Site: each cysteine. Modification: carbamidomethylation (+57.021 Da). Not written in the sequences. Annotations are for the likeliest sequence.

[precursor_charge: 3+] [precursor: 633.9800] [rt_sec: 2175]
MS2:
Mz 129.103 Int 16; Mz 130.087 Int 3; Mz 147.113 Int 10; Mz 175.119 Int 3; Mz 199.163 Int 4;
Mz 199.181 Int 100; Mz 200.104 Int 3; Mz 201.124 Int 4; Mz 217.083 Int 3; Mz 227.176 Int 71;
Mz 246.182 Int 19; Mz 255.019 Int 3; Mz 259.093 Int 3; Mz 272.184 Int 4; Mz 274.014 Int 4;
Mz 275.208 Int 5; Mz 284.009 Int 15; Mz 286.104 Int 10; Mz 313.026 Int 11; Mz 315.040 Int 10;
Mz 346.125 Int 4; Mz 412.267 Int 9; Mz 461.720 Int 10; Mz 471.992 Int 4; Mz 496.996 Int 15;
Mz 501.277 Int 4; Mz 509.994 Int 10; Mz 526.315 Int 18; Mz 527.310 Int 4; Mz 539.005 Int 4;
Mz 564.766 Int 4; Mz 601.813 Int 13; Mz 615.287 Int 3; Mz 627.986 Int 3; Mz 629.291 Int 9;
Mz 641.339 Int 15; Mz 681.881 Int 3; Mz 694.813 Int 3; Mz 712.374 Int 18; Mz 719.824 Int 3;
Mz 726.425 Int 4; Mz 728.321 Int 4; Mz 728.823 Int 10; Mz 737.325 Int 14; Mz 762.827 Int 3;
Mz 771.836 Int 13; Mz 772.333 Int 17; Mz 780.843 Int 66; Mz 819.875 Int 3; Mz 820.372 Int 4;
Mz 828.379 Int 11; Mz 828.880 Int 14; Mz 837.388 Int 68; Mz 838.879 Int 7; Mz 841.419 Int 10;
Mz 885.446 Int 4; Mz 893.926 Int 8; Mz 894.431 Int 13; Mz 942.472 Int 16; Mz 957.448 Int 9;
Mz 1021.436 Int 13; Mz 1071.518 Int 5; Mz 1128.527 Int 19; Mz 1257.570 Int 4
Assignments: 129.103 y1-H2O | 130.087 y1-NH3 | 147.113 y1 | 199.181 a2 | 201.124 internal IS | 217.083 internal SE | 227.176 b2 | 259.093 internal EE | 275.208 y2 | 346.125 internal SEE | 412.267 y3 | 526.315 y4 | 564.766 y10^2+ | 627.986 precursor-H2O^3+ | 629.291 y11^2+ | 641.339 y5 | 712.374 y6 | 728.321 y13-H2O^2+ | 728.823 y13-NH3^2+ | 737.325 y13^2+ | 771.836 y14-H2O^2+ | 772.333 y14-NH3^2+ | 780.843 y14^2+ | 828.379 y15-H2O^2+ | 828.880 y15-NH3^2+ | 837.388 y15^2+ | 841.419 y7 | 893.926 y16^2+ | 894.431 y16^2+ isotope | 942.472 y8 | 1071.518 y9 | 1128.527 y10 | 1257.570 y11
Candidate: ILISSEEGETEAN[Deamidated]NHKK
Estimated confidence: more likely than not, 80%
Alternatives: ILISSEEGETEANN[Deamidated]HKK, less likely, 10%
Positional isomers that this scan does not fully resolve.
Protein match: SUMO-activating enzyme subunit 2 (UBA2, Q9UBT2) | Protein positions: 489-505 | Taxon: Homo sapiens | Neutral mass: 1898.918 Da

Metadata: Taxonomy: Homo sapiens. MS2 fragmentation method: HCD.